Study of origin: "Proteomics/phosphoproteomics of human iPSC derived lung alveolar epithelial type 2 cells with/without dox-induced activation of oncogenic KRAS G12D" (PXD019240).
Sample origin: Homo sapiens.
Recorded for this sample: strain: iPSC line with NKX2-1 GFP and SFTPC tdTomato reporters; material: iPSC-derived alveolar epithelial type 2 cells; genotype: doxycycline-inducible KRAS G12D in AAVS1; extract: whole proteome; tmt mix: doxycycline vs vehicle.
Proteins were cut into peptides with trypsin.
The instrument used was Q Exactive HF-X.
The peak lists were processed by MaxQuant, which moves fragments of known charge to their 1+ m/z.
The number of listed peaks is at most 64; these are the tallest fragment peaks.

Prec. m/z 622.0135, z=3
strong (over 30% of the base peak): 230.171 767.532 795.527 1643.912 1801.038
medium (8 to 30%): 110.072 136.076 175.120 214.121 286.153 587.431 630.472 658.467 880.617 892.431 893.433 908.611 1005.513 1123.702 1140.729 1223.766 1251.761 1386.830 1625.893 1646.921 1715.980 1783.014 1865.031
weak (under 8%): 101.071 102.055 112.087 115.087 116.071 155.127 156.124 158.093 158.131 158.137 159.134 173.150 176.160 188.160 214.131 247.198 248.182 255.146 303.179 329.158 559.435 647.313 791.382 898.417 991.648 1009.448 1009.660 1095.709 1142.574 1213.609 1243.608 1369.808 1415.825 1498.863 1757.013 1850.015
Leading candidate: [TMT6plex]-K[TMT6plex]AHLTNQYM[Oxidation]QR
P(correct): 0.99
Mods: a TMT 6/10/11-plex tag on the N-terminus, a TMT 6/10/11-plex tag on K1 and oxidation on M9; Molecular formula: C75[13C]8H136N22[15N]2O22S; Precursor mass error: -0.2 ppm; Intensity explained: 53%; Bond coverage: 9 of 10; Source protein: Polyadenylate-binding protein 4 (PABPC4, Q13310); Species: Homo sapiens; Residues the ladder does not order: Y8-M9
Labelled peaks: 101.071 [Q immonium], 110.072 [H immonium], 112.087 [R-NH3 immonium], 136.076 [Y immonium], 158.093 [y1-NH3+], 175.120 [y1+], 230.171 [cleaved tag], 286.153 [y2-NH3+], 303.179 [y2+], 559.435 [a1+], 587.431 [b1+], 630.472 [a2+], 658.467 [b2+], 767.532 [a3+], 791.382 [y6-CH4SO+], 795.527 [b3+], 880.617 [a4+], 892.431 [y7-CH4SO+], 908.611 [b4+], 991.648 [b5-H2O+], 1005.513 [y8-CH4SO+], 1009.660 [b5+], 1095.709 [a6+], 1123.702 [b6+], 1142.574 [y9-CH4SO+], 1213.609 [y10-CH4SO+], 1223.766 [a7+], 1251.761 [b7+]